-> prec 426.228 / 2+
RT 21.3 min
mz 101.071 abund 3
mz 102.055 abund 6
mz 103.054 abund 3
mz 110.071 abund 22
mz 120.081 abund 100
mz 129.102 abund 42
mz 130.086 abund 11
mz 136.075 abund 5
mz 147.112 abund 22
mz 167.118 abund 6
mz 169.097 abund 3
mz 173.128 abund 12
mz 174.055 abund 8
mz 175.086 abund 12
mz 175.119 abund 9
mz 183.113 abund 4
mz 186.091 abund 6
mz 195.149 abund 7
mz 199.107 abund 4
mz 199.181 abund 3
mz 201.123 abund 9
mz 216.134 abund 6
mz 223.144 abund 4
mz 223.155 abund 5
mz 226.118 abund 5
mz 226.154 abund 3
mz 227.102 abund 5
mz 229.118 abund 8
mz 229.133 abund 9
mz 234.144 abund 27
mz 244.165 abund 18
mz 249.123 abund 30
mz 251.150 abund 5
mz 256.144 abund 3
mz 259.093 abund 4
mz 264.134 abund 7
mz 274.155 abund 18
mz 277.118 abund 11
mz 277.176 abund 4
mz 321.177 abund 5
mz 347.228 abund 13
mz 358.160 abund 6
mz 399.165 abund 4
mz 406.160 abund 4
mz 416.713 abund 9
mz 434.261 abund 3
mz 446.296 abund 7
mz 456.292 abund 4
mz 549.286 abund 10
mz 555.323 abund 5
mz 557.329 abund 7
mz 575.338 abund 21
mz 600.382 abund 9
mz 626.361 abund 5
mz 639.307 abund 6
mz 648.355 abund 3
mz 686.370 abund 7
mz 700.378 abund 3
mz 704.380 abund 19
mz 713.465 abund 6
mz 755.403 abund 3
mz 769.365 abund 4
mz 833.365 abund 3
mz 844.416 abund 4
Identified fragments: 102.055: imm E, 120.081: imm F, 129.102: y1-18, 130.086: y1-17, 147.112: y1, 173.128: int. LS-28, 183.113: int. LS-18, 201.123: int. LS, 216.134: y2-18, 229.118: int. EV, 234.144: y2, 249.123: a2, 259.093: int. EE, 277.118: b2, 347.228: y3, 358.160: int. EEV, 406.160: b3, 446.296: y4, 557.329: y5-18, 575.338: y5, 686.370: y6-18, 704.380: y6
Call: FEEVLSK
Confidence in the match: 0.75
Other candidates: FEEVISK [0.25]
Observed mass: 850.441 Da

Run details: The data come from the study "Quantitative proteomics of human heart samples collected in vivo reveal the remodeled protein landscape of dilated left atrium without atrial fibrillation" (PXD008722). The sample material stems from Homo sapiens. Sample conditions: material: right atrium biopsy; clinical group: mitral valve regurgitation; fraction: 8. The digestion used trypsin. MS2 spectra: HCD, acquired on Q Exactive.